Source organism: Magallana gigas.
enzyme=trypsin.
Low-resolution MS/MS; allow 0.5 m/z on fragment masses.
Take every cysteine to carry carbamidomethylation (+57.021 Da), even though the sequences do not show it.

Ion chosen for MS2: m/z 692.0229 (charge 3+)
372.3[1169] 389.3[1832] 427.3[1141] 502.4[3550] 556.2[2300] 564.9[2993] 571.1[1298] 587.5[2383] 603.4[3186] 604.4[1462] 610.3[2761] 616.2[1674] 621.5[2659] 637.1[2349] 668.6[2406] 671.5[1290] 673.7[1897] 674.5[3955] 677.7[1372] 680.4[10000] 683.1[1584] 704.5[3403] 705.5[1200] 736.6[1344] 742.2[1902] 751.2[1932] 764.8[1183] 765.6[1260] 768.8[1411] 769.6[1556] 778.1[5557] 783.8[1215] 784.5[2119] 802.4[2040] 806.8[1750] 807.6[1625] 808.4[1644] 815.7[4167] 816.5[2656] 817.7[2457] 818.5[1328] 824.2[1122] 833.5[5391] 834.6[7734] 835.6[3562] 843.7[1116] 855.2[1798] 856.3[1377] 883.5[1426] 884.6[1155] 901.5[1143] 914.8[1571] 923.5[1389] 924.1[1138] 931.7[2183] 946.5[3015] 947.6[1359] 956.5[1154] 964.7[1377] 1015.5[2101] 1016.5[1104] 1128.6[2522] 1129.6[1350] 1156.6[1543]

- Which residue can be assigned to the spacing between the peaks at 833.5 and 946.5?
  gap=113.0; residue=leucine or isoleucine (L/I); residue mass=113.1

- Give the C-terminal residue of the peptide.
  Lysine (K)

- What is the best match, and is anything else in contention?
  EVSEEDIVNILETTIQNK
Posterior probability: 0.99

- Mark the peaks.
  372.3 → y3-NH3
389.3 → y3
502.4 → y4
564.9 → b10^2
587.5 → y10^2
603.4 → y5
604.4 → y5 iso1
621.5 → b11^2
637.1 → y11^2
704.5 → y6
705.5 → y6 iso1
736.6 → b13^2
751.2 → y13^2
778.1 → b14-H2O^2
802.4 → b7
815.7 → y14^2
833.5 → y7
834.6 → b15-H2O^2
843.7 → b15^2
901.5 → b8
923.5 → y16^2
946.5 → y8
947.6 → y8 iso1
1015.5 → b9
1016.5 → b9 iso1
1128.6 → b10
1129.6 → b10 iso1